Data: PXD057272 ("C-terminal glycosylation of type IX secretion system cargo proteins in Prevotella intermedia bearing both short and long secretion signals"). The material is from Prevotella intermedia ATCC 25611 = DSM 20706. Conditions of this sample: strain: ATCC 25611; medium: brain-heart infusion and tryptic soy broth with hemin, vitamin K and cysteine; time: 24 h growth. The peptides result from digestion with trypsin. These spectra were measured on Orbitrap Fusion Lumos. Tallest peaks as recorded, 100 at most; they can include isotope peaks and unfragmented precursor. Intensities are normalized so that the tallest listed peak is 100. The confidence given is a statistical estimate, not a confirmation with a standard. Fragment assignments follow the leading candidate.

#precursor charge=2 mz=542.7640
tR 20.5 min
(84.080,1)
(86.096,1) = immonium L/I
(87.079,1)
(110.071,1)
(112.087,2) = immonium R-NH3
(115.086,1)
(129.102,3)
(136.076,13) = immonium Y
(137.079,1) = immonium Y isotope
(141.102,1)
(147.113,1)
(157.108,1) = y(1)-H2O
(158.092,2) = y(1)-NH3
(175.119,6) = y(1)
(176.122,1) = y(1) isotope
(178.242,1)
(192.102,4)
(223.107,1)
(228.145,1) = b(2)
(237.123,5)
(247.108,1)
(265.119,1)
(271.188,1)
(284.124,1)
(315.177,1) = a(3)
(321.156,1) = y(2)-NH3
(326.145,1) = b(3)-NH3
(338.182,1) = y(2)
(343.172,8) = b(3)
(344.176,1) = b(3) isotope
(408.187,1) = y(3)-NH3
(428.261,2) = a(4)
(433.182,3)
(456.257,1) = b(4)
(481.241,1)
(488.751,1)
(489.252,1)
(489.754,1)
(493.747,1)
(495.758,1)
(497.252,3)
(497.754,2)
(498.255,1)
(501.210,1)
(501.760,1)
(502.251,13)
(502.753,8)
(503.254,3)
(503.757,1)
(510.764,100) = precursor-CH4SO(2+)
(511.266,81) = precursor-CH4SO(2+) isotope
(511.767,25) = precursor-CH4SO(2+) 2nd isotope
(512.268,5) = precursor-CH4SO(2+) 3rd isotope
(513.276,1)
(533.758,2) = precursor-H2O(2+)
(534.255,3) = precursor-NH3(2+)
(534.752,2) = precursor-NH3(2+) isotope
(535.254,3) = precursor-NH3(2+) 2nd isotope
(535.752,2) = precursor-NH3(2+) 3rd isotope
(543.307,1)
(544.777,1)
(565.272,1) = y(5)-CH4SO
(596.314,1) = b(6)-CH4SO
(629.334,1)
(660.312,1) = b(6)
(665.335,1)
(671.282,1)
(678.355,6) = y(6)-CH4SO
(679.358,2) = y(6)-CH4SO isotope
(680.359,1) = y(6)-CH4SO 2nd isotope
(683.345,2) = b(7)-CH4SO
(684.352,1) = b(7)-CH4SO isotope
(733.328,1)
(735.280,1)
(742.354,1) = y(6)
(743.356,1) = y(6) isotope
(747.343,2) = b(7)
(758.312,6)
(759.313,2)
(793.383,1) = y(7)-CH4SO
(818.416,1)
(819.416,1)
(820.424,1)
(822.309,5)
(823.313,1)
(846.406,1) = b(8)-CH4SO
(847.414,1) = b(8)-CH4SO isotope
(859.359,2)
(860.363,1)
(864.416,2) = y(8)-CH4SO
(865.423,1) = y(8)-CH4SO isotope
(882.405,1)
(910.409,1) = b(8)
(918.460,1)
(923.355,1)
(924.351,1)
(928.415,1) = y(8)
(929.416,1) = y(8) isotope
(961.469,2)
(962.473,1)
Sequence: RADIGM(ox)SYR
Estimated confidence: 0.90
Other contenders: none found
Chemical formula: C44H73N15O15S | Precursor error: +0.3 ppm | Explained intensity: 76% | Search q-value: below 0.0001